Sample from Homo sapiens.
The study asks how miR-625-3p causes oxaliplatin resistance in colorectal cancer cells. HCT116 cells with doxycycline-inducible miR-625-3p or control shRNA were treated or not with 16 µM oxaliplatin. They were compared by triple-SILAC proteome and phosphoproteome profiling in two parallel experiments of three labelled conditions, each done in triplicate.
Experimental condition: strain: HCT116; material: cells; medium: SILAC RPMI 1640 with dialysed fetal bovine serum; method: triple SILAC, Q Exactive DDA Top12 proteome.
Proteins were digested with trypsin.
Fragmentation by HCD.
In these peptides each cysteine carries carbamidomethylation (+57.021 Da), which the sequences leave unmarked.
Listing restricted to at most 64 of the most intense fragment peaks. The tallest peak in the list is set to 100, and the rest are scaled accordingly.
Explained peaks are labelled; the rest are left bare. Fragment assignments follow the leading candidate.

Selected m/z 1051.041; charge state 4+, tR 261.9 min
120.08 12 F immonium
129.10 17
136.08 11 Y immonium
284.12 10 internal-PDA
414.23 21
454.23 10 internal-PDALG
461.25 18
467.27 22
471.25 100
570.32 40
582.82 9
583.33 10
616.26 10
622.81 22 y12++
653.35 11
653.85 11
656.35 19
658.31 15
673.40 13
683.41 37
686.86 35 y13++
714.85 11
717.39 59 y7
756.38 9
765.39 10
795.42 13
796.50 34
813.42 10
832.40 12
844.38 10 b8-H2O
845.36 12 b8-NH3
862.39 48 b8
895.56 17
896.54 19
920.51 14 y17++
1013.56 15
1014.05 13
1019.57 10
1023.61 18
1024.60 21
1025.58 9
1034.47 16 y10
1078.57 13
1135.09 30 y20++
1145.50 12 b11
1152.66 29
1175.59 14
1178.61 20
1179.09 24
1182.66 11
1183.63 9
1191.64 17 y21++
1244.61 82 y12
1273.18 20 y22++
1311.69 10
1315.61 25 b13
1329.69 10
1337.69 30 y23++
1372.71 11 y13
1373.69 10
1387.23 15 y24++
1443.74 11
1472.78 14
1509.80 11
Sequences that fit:
#1 FVSEGDNIPDALGLVEYLNEWLQILKPLSDDPTVSASR	90%
Modifications: none
Backbone bonds with an ion: 13 of 37
Protein: Proteasome assembly chaperone 2 (PSMG2, Q969U7)
Taxon: Homo sapiens
Measured neutral mass: 4200.135 Da
Residues the ladder does not order: F1-I8, P9-A11, L12-G13, N19-W21, L22-L25, P27-L28, S29-D31, P32-R38